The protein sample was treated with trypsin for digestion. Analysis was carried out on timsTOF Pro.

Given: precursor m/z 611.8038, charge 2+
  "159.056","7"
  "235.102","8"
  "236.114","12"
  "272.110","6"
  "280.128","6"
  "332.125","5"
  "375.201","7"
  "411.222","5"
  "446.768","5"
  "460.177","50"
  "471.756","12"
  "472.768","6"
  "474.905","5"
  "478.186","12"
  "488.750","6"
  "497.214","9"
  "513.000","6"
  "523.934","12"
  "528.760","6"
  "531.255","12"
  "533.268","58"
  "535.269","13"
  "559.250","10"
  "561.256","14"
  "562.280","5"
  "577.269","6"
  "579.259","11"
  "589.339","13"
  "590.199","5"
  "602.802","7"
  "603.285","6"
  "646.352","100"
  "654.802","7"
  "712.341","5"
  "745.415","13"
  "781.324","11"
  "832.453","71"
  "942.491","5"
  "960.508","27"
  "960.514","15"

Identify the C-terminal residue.
It is arginine (R).

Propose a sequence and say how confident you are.
DFQSVIGTEAR (0.99)

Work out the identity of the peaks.
y3 375.20, y5 533.27, y6 646.35, y7 745.42, y8 832.45, y9 960.51, b4 478.19, b5 577.27, y9-18 942.49, y9-18^2+ 471.76, b4-18 460.18, b5-18 559.25, p-18^2+ 602.80, p-17^2+ 603.29